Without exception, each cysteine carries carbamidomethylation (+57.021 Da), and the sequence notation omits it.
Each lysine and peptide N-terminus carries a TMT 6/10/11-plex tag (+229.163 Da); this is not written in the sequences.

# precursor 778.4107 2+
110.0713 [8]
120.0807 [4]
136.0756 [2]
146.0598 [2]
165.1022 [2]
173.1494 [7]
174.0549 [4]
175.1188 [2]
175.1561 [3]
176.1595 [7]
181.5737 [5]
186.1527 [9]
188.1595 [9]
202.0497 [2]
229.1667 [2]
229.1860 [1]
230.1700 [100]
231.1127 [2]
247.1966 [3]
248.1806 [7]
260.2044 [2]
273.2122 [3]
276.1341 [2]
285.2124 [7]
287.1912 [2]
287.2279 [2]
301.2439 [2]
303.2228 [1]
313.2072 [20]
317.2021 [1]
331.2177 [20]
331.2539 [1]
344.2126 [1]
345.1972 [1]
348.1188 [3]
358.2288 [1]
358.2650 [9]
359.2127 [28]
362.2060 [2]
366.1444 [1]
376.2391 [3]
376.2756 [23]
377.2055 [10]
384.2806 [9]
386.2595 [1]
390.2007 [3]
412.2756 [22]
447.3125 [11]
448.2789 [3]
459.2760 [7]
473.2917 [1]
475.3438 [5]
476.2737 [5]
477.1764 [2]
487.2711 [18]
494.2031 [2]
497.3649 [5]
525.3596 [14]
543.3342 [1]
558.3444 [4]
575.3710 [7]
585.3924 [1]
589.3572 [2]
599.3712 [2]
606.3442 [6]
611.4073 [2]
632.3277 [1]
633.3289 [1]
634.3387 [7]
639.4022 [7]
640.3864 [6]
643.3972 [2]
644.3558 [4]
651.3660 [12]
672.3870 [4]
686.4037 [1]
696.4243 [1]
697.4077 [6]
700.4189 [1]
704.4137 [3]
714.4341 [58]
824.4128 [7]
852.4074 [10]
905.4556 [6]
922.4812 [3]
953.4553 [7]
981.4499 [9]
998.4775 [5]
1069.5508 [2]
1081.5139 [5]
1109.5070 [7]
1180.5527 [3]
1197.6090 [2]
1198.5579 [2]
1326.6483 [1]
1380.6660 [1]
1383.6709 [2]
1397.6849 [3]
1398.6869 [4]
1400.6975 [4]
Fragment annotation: immonium F (120.08); intact tag (230.17); a1 (331.22); y1-H2O (358.27); b1 (359.21); y1 (376.28); y2 (447.31); a2 (459.28); b2 (487.27); internal-QFW[Dioxidation] (494.20); y3-NH3 (558.34); y3 (575.37); a3 (606.34); b3 (634.34); y4-H2O (686.40); y4 (704.41); a4 (824.41); b4 (852.41); y5-NH3 (905.46); y5 (922.48); a5 (953.46); b5 (981.45); y6 (1069.55); a6 (1081.51); b6 (1109.51); b7 (1180.55); y7 (1197.61)
Call: EQFW[Dioxidation]EQAK (90%)
Precursor error: -1.0 ppm | Precursor neutral mass: 1554.807 Da

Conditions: Derived from Mus musculus. Conditions of this sample: strain: C57BL/6J background; material: hippocampus; time: postnatal day 20; extract: total proteome (phospho-enrichment flow-through), high-pH reversed-phase fraction; tmt mix: 5 control and 5 Ndr1/2 double knockout hippocampi; fraction: high-pH fraction 4. Protease for the digest: trypsin. Instrument and fragmentation method: Orbitrap Eclipse, HCD.